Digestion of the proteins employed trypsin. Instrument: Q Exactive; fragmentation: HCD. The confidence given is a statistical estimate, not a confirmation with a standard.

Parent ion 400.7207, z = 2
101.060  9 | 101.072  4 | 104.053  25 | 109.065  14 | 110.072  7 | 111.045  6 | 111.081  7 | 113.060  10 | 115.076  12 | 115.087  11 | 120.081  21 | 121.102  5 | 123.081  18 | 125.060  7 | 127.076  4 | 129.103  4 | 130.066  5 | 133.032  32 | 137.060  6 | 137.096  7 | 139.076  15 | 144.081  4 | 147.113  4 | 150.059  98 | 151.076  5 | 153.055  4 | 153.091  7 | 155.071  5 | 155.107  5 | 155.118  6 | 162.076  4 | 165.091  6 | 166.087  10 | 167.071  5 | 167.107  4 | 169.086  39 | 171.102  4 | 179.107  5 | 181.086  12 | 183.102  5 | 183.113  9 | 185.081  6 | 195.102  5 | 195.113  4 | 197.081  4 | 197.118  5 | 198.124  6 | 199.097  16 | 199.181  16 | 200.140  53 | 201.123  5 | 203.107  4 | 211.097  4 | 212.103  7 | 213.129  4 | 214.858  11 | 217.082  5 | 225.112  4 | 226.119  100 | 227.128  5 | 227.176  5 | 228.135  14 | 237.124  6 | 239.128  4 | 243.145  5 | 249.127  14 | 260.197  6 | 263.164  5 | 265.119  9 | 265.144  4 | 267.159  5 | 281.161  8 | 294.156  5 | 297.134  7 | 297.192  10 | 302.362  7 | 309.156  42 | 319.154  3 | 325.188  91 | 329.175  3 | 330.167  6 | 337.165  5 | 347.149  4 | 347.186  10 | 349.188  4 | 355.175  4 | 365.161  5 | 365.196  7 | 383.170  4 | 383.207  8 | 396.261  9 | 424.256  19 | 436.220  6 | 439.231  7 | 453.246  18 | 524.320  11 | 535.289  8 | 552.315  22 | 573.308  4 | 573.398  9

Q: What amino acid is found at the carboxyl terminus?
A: M = methionine.

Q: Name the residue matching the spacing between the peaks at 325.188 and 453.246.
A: The peaks are 128.058 apart, matching glutamine (Q) with residue mass 128.059.

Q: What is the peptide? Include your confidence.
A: NLPQVVM - fairly high, 95%

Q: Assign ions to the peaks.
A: 150.059: y1+; 325.188: b3+; 200.140: a2+; 104.053: Imm-M; 552.315: b5+; 424.256: PQVV internal; 453.246: b4+; 228.135: b2+; 249.127: y2+; 524.320: a5+; 297.192: a3+; 535.289: b5-NH3+; 436.220: b4-NH3+; 573.308: y5+; 101.072: Imm-Q

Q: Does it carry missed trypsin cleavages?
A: None present.